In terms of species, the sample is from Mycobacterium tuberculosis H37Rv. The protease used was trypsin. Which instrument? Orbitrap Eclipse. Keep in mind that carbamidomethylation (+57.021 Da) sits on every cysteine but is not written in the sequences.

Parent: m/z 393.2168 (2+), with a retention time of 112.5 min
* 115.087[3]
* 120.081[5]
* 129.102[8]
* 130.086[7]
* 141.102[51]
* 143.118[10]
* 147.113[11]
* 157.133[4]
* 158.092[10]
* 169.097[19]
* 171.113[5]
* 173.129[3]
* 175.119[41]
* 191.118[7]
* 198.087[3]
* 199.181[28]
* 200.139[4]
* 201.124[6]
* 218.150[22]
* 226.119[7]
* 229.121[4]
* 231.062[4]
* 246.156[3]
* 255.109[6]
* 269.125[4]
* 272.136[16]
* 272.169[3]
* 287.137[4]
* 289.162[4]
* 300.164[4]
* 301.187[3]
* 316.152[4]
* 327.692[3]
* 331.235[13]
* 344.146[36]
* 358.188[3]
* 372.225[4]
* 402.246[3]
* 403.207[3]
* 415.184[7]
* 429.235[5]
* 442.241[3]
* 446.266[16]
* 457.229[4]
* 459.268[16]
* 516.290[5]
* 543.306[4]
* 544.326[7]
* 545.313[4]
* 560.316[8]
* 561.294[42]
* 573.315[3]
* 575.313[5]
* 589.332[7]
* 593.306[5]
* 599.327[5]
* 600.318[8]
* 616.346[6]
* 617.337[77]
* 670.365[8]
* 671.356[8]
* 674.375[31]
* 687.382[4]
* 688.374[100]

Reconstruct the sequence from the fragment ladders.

The precursor's neutral mass is 784.419 Da, given m/z 393.2168 and charge 2+.

y series, read from the C-terminus, beginning at water plus a proton (19.018):
y1 175.119: +156.101 = R
y2 289.162: +114.043 = N
y3 402.246: +113.084 = L/I
y4 459.268: +57.022 = G
y5 560.316: +101.048 = T
y6 617.337: +57.021 = G
y7 688.374: +71.037 = A
From: last y ion; to: whole peptide (MH+); difference: 97.05 = P

b-ion series, N-terminus onward, starting at 1.007 (a proton):
b2 169.097: +168.090 = possibly A + P (order not shown)
b3 226.119: +57.022 = G

Spectrum assigned to PAGTGINR (calc. 784.419 Da). The steps do not tell L from I, so the letters chosen there are not shown by the ladders.

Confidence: 99%
Peaks accounted for:
175.119  y1
289.162  y2
402.246  y3
459.268  y4
560.316  y5
617.337  y6
688.374  y7
169.097  b2
226.119  b3
158.092  y1-NH3
272.136  y2-NH3
442.241  y4-NH3
599.327  y6-H2O
300.164  y6-H2O²⁺
670.365  y7-H2O
593.306  b7-H2O
141.102  a2
143.118  int(GI-CO)
171.113  int(GI)
287.137  int(AGTG)